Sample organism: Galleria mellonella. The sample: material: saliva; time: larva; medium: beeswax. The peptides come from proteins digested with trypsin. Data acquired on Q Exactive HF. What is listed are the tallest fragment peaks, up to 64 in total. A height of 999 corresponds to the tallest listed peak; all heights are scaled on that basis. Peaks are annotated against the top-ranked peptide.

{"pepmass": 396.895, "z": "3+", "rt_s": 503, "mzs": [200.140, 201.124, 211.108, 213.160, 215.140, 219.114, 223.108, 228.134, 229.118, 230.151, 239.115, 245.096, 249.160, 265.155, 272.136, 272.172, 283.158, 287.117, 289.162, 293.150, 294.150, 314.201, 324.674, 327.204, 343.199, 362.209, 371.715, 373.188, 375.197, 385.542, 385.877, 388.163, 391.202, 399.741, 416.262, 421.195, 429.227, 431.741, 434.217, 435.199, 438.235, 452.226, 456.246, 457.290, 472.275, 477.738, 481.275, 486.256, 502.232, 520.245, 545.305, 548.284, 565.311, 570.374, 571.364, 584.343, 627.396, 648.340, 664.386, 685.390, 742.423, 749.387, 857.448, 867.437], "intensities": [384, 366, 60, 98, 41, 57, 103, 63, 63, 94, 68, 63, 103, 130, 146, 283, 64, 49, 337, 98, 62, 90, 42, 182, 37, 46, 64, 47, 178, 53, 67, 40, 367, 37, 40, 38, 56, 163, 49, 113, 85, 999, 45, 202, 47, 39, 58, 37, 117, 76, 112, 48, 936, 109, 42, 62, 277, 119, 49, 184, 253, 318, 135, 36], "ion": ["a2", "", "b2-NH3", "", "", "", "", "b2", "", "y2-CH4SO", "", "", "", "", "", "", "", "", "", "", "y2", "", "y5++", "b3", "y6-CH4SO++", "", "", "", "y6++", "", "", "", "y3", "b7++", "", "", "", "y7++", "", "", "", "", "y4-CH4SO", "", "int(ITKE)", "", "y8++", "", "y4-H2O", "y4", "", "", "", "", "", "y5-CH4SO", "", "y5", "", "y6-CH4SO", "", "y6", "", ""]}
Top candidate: NIVITKEPM(ox)K
Match confidence: very strong
Modifications: oxidation on M9
Calculated mass: 1187.6584 Da
Bonds covered: 7 of 9
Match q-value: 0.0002
Organism: Galleria mellonella